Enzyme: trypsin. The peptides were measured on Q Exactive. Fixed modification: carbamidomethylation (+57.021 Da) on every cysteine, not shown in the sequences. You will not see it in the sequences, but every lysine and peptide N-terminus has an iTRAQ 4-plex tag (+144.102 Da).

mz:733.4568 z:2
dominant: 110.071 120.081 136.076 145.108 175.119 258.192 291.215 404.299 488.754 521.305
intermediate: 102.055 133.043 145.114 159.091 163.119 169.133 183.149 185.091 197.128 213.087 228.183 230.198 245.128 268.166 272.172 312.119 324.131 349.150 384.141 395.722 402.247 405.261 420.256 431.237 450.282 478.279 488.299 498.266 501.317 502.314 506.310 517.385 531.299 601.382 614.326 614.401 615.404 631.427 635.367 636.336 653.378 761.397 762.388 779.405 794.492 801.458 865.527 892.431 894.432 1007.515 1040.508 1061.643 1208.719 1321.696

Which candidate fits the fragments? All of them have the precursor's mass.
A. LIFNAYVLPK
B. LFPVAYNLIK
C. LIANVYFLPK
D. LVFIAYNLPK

Answer: B

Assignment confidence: secure, 99%
Assignments: y1 291.215, intact tag 145.108, b1 258.192, imm F 120.081, imm Y 136.076, y2 404.299, y8 1061.643, y3 517.385, b2 405.261, y6 865.527, y5 794.492, y4 631.427, y4-NH3 614.401, int(AYN) 349.150, a1 230.198, b4 601.382, b3 502.314, int(PVA) 268.166, y9 1208.719